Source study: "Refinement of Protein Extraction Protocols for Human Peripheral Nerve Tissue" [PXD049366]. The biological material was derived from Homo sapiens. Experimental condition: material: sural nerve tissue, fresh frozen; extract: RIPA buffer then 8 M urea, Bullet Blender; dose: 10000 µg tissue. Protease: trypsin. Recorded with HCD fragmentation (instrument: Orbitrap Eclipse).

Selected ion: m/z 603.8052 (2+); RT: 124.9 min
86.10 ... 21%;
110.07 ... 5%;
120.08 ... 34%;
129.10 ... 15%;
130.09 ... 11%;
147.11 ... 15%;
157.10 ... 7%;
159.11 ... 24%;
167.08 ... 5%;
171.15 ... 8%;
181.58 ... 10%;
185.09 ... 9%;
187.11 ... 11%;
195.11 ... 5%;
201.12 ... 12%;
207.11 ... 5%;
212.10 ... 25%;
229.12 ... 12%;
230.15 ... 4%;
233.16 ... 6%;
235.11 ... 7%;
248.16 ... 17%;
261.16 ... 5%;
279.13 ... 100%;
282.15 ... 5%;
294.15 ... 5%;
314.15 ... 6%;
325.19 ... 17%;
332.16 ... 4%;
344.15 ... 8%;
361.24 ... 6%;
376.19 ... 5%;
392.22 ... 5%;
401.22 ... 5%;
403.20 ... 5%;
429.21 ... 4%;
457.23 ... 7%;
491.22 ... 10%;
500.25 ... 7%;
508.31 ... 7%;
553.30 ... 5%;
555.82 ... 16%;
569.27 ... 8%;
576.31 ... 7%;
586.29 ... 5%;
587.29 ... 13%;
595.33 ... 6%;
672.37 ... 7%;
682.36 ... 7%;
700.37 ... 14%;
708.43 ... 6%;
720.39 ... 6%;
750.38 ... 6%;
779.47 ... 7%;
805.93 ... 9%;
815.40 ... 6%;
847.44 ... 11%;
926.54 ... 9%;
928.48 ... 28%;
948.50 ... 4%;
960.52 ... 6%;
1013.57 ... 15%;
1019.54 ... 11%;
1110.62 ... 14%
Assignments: 279.13 is y2 | 392.22 is y3 | 750.38 is y6 | 229.12 is b2 | 457.23 is b4 | 815.40 is b7 | 928.48 is b8 | 586.29 is b5-H2O | 201.12 is a2 | 325.19 is int PNL | 344.15 is int DLD | 376.19 is int LDF | 491.22 is int DLDF | 86.10 is Imm-L/I | 120.08 is Imm-F
Top hit: LDLDFPNLPY
Reliability: about even, 50%
Precursor neutral mass: 1205.596 Da